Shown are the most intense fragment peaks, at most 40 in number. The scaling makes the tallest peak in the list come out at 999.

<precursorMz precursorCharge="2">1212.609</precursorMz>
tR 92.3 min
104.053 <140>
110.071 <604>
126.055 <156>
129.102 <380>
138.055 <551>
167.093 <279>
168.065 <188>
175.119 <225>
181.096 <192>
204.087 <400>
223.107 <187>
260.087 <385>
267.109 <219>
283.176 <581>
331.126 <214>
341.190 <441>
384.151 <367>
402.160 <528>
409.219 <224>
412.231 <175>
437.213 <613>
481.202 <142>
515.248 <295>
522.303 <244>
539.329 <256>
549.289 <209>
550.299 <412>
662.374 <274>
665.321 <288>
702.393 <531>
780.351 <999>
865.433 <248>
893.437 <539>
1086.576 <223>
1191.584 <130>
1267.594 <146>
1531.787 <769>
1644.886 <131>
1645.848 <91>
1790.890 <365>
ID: AVEHLDDLPGALSELSDLHAH(cam)K
Chance of being right: 40%
Assigned peaks: 110.071 = immonium H, 129.102 = y1-H2O, 267.109 = internal EH, 341.190 = y2, 409.219 = a4, 412.231 = y3, 437.213 = b4, 481.202 = internal HLDD, 522.303 = a5, 549.289 = y4, 550.299 = b5, 662.374 = y5, 665.321 = b6, 780.351 = b7, 893.437 = b8, 1531.787 = y14, 1644.886 = y15

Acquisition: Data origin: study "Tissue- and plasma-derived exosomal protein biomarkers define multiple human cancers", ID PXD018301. Species listed for the study: Homo sapiens and Mus musculus. Conditions of this sample: strain: Pan02 (pancreatic cancer cell line); material: exosomes from cell culture supernatant; extract: sequential ultracentrifugation, tryptic digest. Proteolysis was carried out with trypsin. The data were collected using HCD fragmentation.